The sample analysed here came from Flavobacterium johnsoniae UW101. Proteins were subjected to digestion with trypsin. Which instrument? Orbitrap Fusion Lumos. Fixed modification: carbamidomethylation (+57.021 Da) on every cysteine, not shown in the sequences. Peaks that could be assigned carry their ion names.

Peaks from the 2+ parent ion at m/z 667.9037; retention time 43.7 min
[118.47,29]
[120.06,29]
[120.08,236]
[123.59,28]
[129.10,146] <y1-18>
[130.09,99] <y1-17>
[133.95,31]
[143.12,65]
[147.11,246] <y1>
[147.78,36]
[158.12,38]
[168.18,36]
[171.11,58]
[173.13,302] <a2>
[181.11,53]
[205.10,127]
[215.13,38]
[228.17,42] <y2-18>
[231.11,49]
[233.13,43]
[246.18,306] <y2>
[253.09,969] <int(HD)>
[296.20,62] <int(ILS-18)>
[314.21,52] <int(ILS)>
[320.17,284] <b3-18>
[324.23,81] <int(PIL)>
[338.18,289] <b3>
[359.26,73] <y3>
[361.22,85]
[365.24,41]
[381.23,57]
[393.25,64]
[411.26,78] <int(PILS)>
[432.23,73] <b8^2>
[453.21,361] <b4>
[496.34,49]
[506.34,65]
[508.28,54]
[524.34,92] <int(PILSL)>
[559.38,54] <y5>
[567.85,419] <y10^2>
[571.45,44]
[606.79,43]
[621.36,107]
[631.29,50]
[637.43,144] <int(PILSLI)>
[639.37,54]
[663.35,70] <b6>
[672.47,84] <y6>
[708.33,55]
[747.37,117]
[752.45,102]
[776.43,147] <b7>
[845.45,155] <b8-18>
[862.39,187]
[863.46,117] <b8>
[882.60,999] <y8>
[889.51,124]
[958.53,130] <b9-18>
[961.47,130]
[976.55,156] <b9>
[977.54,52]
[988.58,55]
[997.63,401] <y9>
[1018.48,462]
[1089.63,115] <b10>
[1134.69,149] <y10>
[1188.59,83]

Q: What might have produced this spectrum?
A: SIHDPILSLIVK
Assignment confidence: confident
Other contenders: n/a

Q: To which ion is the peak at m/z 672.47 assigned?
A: Assignment for m/z 672.47: y6, i.e. the last 6 residues (LSLIVK), charge 1+.

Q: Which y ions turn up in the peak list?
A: y1, y2, y3, y5, y6, y8, y9 and y10.